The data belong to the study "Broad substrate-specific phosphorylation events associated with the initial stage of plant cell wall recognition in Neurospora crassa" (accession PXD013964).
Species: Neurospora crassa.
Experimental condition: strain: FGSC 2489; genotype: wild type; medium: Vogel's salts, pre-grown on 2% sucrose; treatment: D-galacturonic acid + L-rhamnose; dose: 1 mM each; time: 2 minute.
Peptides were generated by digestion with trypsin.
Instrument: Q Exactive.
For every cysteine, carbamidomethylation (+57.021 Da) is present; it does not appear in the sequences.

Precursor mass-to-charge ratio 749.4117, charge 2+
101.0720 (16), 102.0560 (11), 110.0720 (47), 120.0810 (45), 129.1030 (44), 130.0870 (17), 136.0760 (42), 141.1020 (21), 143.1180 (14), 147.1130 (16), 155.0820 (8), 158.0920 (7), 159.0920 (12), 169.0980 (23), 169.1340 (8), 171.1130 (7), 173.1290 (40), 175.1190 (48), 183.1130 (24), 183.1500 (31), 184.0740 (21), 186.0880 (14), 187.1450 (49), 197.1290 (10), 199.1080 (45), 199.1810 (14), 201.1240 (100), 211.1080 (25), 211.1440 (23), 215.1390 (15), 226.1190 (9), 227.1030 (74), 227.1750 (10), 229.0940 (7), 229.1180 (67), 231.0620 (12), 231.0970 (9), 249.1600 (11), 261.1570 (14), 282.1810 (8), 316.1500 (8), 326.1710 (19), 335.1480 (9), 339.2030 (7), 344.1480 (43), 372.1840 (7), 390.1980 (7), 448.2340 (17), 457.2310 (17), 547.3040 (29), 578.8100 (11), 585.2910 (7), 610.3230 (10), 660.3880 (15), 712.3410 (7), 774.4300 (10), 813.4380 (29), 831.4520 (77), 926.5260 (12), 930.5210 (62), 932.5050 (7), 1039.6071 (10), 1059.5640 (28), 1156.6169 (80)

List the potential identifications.
- EVLPEVGNIVLCR (almost certain)

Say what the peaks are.
a1 = 102.0560, y1-NH3 = 158.0920, y1 = 175.1190, a2 = 201.1240, b2-H2O = 211.1080, b2 = 229.1180, int(PEV) = 326.1710, y2 = 335.1480, y3 = 448.2340, y4 = 547.3040, y10^2+ = 578.8100, int(PEVGNI) = 610.3230, y5 = 660.3880, y6 = 774.4300, y7 = 831.4520, y8 = 930.5210, y9 = 1059.5640, y10 = 1156.6169

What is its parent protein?
Exosome component 1 (NCU04155, Q1K7K5), residues 88 to 100.